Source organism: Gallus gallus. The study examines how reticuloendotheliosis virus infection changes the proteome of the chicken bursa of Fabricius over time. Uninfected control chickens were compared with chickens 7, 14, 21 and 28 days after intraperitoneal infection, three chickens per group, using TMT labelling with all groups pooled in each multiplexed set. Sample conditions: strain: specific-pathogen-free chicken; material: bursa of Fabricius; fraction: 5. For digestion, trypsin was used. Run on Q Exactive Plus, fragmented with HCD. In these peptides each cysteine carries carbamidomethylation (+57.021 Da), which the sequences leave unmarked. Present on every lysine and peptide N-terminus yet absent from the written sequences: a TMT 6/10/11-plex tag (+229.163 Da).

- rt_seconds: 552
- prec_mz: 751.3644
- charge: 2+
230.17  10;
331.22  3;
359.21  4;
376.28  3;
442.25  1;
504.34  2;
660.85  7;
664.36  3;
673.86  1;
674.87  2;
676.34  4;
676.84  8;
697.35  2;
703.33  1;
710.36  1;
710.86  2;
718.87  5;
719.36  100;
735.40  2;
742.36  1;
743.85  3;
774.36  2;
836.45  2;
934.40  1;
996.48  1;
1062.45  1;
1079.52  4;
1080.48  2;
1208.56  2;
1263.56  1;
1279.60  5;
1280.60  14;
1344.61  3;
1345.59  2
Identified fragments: whole tag 230.17; a1 331.22; b1 359.21; y1 376.28; b2-CH4SO 442.25; y2 504.34; y3 664.36; b4-CH4SO 703.33; precursor-CH4SO++ 719.36; y4 735.40; precursor-H2O++ 742.36; b5-CH4SO 774.36; y5 836.45; b6-CH4SO 934.40; y6 996.48; b7-CH4SO 1062.45; y7-CH4SO 1079.52
Best match: EM(+15.99)CTACQK
Confidence: probable, 90%
Elemental formula: C54[13C]8H106N14[15N]2O20S3 | Error: +0.1 ppm | Explained intensity: 69% | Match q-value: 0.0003 | Order not shown by the fragments: none